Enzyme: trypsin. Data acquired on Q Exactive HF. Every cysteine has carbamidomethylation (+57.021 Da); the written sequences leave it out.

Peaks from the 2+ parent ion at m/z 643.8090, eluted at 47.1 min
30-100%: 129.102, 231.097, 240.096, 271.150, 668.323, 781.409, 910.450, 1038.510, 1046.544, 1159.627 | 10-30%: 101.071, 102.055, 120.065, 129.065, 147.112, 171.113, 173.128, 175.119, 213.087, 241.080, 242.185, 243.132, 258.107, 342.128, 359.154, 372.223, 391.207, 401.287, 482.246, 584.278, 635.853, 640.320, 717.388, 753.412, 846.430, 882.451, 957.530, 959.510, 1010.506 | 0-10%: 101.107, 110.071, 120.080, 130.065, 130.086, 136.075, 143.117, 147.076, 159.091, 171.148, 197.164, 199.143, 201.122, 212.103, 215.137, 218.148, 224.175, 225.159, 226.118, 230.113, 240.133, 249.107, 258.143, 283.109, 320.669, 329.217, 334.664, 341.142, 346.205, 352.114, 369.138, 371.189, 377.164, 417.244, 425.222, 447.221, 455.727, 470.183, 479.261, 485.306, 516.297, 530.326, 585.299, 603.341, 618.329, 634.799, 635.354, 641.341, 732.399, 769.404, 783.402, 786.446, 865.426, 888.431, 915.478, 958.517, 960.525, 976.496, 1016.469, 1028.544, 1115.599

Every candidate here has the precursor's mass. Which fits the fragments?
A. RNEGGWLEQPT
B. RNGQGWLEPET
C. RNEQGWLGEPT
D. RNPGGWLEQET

D, i.e. RNPGGWLEQET.

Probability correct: 0.99
Fragment ions:
| m/z | ion |
|---|---|
| 910.450 | b8 |
| 781.409 | b7 |
| 668.323 | b6 |
| 231.097 | y2-H2O |
| 271.150 | b2 |
| 1038.510 | b9 |
| 102.055 | y1-H2O |
| 753.412 | a7 |
| 120.065 | y1 |
| 101.071 | imm Q |
| 359.154 | y3-H2O |
| 882.451 | a8 |
| 584.278 | b10++ |
| 1010.506 | a9 |
| 391.207 | b7++ |
| 482.246 | b5 |
| 455.727 | b8++ |
| 334.664 | b6++ |
| 1016.469 | y9 |
| 425.222 | b4 |
| 634.799 | parent-H2O++ |
| 377.164 | y3 |
| 159.091 | imm W |
| 371.189 | internal LEQ |
| 212.103 | internal PGG |
| 249.107 | y2 |
| 447.221 | b8-NH3++ |